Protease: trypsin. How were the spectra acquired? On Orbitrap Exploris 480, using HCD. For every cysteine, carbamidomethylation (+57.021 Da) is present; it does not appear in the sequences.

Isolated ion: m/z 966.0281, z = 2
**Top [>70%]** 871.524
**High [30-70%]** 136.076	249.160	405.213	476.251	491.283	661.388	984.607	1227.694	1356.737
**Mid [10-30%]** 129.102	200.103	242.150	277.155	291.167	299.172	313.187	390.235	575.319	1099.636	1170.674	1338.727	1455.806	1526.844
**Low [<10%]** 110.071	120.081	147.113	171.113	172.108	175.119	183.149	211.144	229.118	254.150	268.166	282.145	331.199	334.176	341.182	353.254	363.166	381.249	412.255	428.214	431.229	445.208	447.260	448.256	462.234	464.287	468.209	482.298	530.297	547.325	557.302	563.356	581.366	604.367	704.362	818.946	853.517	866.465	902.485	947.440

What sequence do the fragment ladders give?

The neutral mass calculated from the precursor m/z 966.0281 and charge 2+ is 1930.042 Da.

y series | from C-terminus | start H2O + H+ (19.018):
y1 147.113: +128.095 = K
y3 291.167: +144.054 = a gap that may be G + S (this step gives no order)
y4 390.235: +99.068 = V
y5 491.283: +101.048 = T
y6 604.367: +113.084 = L/I
y7 661.388: +57.021 = G
y9 871.524: +210.136 = a gap that may be L/I + P (this step gives no order)
y10 984.607: +113.083 = L/I
y11 1099.636: +115.029 = D
y12 1170.674: +71.038 = A
y13 1227.694: +57.020 = G
y14 1356.737: +129.043 = E
y15 1455.806: +99.069 = V
y16 1526.844: +71.038 = A
From the final y ion to the full peptide (MH+): 404.20 = an unresolved gap

b ions: N-terminus first, starting mass one proton (1.007):
b2 277.155: +276.148 = a gap that may be L/I + Y (this step gives no order)
b3 405.213: +128.058 = Q
b4 476.251: +71.038 = A
b5 575.319: +99.068 = V
b6 704.362: +129.043 = E
b 947.440: +243.078 = a gap that may be D + Q, or E + N (this step gives no order)

Putting the steps together: <276.148>QAVEGADL<210.136>GLTV<144.054>K. This is not a full sequence. Read L as L or I.

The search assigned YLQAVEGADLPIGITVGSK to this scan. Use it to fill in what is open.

YL weighs 276.147, for the gap of 276.148.
PI weighs 210.137, for the gap of 210.136.
GS weighs 144.053, for the gap of 144.054.
Total: 1930.041 Da calculated, 1930.042 Da from the precursor.

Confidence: confident, 99%
Marked peaks:
mz,ion
147.113,y(1) +K
291.167,y(3) +GS
390.235,y(4) +V
491.283,y(5) +T
604.367,y(6) +I
661.388,y(7) +G
871.524,y(9) +PI
984.607,y(10) +L
1099.636,y(11) +D
1170.674,y(12) +A
1227.694,y(13) +G
1356.737,y(14) +E
1455.806,y(15) +V
1526.844,y(16) +A
277.155,b(2) +YL
405.213,b(3) +Q
476.251,b(4) +A
575.319,b(5) +V
704.362,b(6) +E
947.440,b(9) +GAD
129.102,y(1)-H2O
853.517,y(9)-H2O
1338.727,y(14)-H2O
818.946,y(17)-H2O++
249.160,a(2)
448.256,a(4)
547.325,a(5)
171.113,int AV
172.108,int QA-CO
183.149,int LP-CO
200.103,int QA
211.144,int LP
229.118,int VE
242.150,int LQ
268.166,int PIG
299.172,int QAV
313.187,int LQA
381.249,int LPIG
412.255,int LQAV
428.214,int QAVE
482.298,int PIGIT
581.366,int PIGITV
136.076,immonium Y